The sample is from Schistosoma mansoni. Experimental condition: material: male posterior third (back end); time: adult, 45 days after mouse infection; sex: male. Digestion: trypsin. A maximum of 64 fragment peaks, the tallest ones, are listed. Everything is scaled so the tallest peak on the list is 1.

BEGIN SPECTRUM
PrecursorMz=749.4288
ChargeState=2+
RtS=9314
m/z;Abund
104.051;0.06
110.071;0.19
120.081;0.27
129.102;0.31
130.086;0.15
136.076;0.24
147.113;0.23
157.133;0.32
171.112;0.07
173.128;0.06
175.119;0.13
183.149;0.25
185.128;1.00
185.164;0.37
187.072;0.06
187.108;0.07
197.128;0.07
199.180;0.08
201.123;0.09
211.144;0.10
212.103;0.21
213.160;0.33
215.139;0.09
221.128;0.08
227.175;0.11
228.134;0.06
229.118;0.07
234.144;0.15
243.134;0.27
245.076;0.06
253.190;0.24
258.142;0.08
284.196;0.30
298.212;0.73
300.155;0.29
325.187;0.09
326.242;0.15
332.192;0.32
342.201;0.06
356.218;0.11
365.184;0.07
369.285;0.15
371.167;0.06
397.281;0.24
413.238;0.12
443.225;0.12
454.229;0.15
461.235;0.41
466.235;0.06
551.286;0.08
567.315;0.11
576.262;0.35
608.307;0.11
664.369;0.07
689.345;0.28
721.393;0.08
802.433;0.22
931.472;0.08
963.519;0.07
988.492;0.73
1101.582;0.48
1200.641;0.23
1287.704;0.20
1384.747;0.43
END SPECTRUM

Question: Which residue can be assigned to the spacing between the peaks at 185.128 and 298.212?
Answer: Spacing 113.084 -> leucine or isoleucine (L/I), residue mass 113.084.

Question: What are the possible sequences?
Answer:
#1 IAIVLGELLDEGQK (almost certain)

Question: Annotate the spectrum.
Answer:
mz,ion
147.113,y1
332.192,y3
461.235,y4
576.262,y5
689.345,y6
802.433,y7
931.472,y8
466.235,y8^2
988.492,y9
1101.582,y10
1200.641,y11
185.128,b2
298.212,b3
397.281,b4
129.102,y1-H2O
130.086,y1-NH3
258.142,y2-NH3
443.225,y4-H2O
157.133,a2
369.285,a4
171.112,internal-LG
185.164,internal-IV-CO
187.072,internal-GE
199.180,internal-LL-CO
201.123,internal-LD-CO
213.160,internal-IV
215.139,internal-EL-CO
227.175,internal-LL
229.118,internal-LD
243.134,internal-EL
245.076,internal-DE
284.196,internal-AIV
300.155,internal-LGE
326.242,internal-IVL
342.201,internal-LLD
356.218,internal-ELL
413.238,internal-LGEL